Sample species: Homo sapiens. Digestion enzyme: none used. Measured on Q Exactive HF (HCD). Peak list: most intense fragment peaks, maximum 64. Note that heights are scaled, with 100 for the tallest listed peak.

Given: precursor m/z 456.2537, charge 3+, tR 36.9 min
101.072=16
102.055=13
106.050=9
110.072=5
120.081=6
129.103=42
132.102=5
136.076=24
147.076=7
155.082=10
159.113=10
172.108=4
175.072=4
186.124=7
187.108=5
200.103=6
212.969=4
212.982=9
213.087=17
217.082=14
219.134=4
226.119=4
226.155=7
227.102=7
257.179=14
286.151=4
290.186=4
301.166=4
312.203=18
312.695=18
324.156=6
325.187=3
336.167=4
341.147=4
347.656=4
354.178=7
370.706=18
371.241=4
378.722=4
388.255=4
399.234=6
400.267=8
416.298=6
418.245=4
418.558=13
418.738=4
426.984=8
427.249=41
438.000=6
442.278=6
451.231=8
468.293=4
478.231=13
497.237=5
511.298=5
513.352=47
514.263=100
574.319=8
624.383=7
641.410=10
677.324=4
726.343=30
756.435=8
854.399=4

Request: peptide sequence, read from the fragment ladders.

Charge 3+ and m/z 456.2537 put the neutral mass of the precursor at 1365.739 Da.

From the C-terminus, the y series, with water plus one proton (19.018) as its origin:
y1 132.102: +113.084 = L/I
y3 416.298: +284.196 = a gap that fits K + R (order open)
y4 513.352: +97.054 = P
y5 641.410: +128.058 = Q
y6 756.435: +115.025 = D
The whole peptide (MH+) lies 610.31 above the last y ion, matching a gap, left open

b series, N-terminal end first, starting from the mass of a proton (1.007):
b2 286.151: +285.144 = a gap that fits E + R, or V + W (order open)
b3 399.234: +113.083 = L/I
b4 514.263: +115.029 = D
b6 726.343: +212.080 = a gap that fits D + P (order open)
b7 854.399: +128.056 = Q

Across the two ladders, b 514.263 to the complement of y 756.435: 97.06 = P

Reading, N- to C-terminus: [285.144 Da]LDPDQP[284.196 Da]L (unresolved stretches are given as masses). L stands for leucine or isoleucine, which have the same mass.

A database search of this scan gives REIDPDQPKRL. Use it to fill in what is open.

285.144: RE, 285.144 by calculation
284.196: KR, 284.196 by calculation
Calculated mass 1365.736 Da; observed 1365.739 Da.

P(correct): 0.99
Peak assignments:
| m/z | ion |
|---|---|
| 101.07 | imm(Q) |
| 102.06 | imm(E) |
| 132.10 | y1 |
| 213.09 | internal-DP |
| 226.12 | internal-QP |
| 226.16 | internal-PK |
| 257.18 | y4^2 |
| 286.15 | b2 |
| 312.70 | y5-17^2 |
| 341.15 | internal-PDQ |
| 371.24 | a3 |
| 378.72 | y6^2 |
| 399.23 | b3 |
| 416.30 | y3 |
| 418.25 | y7-18^2 |
| 418.74 | y7-17^2 |
| 427.25 | y7^2 |
| 497.24 | b4-17 |
| 513.35 | y4 |
| 514.26 | b4 |
| 624.38 | y5-17 |
| 641.41 | y5 |
| 726.34 | b6 |
| 756.44 | y6 |
| 854.40 | b7 |